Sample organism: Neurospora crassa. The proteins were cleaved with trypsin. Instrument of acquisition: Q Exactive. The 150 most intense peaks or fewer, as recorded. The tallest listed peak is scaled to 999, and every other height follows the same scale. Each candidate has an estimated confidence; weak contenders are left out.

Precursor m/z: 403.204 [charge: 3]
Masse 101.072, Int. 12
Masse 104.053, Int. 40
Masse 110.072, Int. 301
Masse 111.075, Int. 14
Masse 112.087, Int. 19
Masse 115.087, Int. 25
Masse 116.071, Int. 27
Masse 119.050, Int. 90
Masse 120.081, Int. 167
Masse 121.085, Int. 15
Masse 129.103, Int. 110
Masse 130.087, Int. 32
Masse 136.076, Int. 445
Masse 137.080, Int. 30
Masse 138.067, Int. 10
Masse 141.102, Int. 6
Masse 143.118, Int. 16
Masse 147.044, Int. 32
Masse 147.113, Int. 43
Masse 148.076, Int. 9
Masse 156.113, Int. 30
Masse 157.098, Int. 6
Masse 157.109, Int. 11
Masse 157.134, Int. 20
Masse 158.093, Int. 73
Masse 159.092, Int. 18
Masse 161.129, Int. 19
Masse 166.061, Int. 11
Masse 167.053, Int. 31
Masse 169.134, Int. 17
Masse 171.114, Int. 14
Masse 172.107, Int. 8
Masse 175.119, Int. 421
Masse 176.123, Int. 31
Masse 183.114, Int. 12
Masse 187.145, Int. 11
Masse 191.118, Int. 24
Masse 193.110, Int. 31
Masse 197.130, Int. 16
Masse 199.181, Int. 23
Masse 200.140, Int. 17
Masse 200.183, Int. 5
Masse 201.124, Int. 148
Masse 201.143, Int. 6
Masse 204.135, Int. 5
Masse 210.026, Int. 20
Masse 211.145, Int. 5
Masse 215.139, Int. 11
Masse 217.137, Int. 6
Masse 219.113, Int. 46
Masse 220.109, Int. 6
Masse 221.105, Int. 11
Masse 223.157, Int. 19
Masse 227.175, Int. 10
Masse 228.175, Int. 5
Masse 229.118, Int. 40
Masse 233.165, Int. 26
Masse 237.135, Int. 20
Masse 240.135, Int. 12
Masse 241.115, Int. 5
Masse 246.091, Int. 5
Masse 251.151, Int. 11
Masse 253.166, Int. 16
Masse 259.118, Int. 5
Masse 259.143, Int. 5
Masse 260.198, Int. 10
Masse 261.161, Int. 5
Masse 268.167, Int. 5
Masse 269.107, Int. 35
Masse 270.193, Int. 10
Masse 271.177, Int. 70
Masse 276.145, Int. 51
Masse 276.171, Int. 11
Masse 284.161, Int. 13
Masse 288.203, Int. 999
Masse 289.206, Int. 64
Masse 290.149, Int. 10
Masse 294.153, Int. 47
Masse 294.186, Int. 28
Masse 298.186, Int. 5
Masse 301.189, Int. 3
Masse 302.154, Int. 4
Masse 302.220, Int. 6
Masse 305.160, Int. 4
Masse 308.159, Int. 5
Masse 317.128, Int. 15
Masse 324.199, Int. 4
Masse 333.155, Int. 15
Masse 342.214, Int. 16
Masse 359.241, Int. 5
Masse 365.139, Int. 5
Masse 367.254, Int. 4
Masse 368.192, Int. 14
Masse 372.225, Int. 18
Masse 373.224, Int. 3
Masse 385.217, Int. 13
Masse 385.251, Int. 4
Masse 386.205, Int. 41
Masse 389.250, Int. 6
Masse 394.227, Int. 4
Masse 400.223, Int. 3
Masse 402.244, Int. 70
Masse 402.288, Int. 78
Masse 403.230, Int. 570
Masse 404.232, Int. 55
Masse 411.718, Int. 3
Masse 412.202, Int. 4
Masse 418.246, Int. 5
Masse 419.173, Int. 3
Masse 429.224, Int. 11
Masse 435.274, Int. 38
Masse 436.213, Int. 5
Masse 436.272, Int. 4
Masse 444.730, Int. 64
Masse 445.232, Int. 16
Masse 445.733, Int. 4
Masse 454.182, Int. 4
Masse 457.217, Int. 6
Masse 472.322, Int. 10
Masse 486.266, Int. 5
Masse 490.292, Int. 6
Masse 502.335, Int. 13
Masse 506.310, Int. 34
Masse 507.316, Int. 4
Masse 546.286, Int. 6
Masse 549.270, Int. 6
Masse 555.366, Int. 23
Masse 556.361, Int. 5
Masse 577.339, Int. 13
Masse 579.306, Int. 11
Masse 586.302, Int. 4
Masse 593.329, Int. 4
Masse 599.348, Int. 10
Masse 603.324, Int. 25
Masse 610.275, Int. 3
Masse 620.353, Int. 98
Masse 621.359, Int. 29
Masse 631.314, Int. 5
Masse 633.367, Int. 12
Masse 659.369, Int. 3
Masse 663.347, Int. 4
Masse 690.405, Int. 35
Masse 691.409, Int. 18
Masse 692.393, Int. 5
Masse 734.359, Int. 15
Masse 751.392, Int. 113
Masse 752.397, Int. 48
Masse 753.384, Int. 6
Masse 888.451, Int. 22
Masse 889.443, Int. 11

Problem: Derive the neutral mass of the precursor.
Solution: 1206.590 Da [(m/z − 1.00728) × 3].

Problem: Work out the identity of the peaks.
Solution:
* 175.119 = y1
* 288.203 = y2
* 435.274 = y3
* 506.310 = y4
* 620.353 = y5
* 751.392 = y6
* 888.451 = y7
* 444.730 = y7²⁺
* 457.217 = b4
* 157.109 = y1-H2O
* 158.093 = y1-NH3
* 270.193 = y2-H2O
* 271.177 = y2-NH3
* 418.246 = y3-NH3
* 603.324 = y5-NH3
* 734.359 = y6-NH3
* 436.213 = y7-NH3²⁺
* 302.154 = b3-H2O
* 220.109 = b4-H2O²⁺
* 429.224 = a4
* 129.103 = int. GV-CO
* 157.098 = int. GV
* 191.118 = int. AF-CO
* 219.113 = int. AF
* 233.165 = int. FI-CO
* 237.135 = int. VH
* 246.091 = int. MN
* 261.161 = int. FI
* 269.107 = int. HM
* 317.128 = int. MNA
* 333.155 = int. NAF
* 104.053 = immonium M
* 110.072 = immonium H
* 112.087 = immonium R-NH3
* 120.081 = immonium F
* 136.076 = immonium Y
* 111.075 = immonium H+i
* 121.085 = immonium F+i
* 137.080 = immonium Y+i
* 176.123 = y1+i
* 289.206 = y2+i
* 445.232 = y7²⁺+i
* 445.733 = y7²⁺+2i
* 507.316 = y4+i
* 621.359 = y5+i
* 752.397 = y6+i

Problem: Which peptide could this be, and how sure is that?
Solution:
- YGVHMNAFIR (confidence 99%)

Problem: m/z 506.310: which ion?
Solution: The peak at m/z 506.310 is assigned to y4, which represents the last 4 residues (AFIR), charge 1+.

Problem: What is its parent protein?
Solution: Thiamine pyrophosphokinase (NCU08029, Q7SAL2), residues 149 to 158.

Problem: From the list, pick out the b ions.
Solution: b4.